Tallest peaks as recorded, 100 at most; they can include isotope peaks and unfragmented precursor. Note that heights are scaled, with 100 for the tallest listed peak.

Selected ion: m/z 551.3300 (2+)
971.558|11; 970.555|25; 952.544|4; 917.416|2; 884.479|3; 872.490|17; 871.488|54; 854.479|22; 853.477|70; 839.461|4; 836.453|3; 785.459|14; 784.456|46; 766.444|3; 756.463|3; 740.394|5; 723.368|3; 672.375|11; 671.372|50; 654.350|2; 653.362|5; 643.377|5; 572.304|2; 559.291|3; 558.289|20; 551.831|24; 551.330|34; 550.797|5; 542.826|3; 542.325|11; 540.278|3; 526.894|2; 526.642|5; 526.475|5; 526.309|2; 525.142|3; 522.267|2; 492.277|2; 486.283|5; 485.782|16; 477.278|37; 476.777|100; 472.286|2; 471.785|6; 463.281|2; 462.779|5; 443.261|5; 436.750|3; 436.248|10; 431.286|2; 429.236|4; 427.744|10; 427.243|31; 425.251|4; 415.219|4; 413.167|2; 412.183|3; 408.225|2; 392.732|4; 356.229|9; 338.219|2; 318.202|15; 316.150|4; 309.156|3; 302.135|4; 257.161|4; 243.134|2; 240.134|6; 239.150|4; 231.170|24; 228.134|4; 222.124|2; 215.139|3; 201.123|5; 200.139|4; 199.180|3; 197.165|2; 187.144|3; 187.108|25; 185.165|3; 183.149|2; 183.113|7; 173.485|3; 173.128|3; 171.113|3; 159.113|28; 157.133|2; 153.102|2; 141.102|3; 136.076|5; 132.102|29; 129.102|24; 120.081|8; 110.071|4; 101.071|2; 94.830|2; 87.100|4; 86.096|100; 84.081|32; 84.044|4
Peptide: KQVSDLISVL - 99%
Cleavages seen: 8 of 9
Species: Homo sapiens
Order taken from the database: K1-Q2
Peaks accounted for:
84.044	imm. Q-NH3
84.081	imm. K-NH3
86.096	imm. L/I
87.100	imm. L/I iso1
101.071	imm. Q
132.102	y1
159.113	internal-VS-CO
173.128	internal-IS-CO
183.113	internal-IS-H2O
187.108	internal-VS
200.139	internal-QV-CO
201.123	internal-IS
228.134	internal-QV
231.170	y2
239.150	b2-H2O
240.134	b2-NH3
257.161	b2
302.135	internal-VSD
316.150	internal-SDL
318.202	y3
338.219	b3-H2O
356.229	b3
392.732	b7^2
415.219	internal-VSDL
425.251	b4-H2O
427.243	b8-H2O^2
427.744	b8-H2O^2 iso1
429.236	internal-SDLI
431.286	y4
436.248	b8^2
436.750	b8^2 iso1
443.261	b4
476.777	b9-H2O^2
477.278	b9-H2O^2 iso1
485.782	b9^2
486.283	b9^2 iso1
540.278	b5-H2O
542.325	precursor-H2O^2
542.826	precursor-H2O^2 iso1
551.330	precursor^2
551.831	precursor^2 iso1
558.289	b5
559.291	b5 iso1
643.377	a6
653.362	b6-H2O
654.350	b6-NH3
671.372	b6
672.375	b6 iso1
756.463	a7
766.444	b7-H2O
784.456	b7
785.459	b7 iso1
853.477	b8-H2O
854.479	b8-H2O iso1
871.488	b8
872.490	b8 iso1
952.544	b9-H2O
970.555	b9
971.558	b9 iso1

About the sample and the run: Taxon: Homo sapiens. Sample conditions: run type: fraction series; strain: SK-N-MC expressing HLA-A*02:01; material: cells; health: Ewing sarcoma; treatment: interferon gamma; dose: 100 IU/mL; time: 24 h; extract: HLA class I peptides (bb7.2 immunoprecipitation); fraction: 7. Prep note: protease digestion skipped. Spectra were acquired by HCD fragmentation; the instrument was Orbitrap Fusion.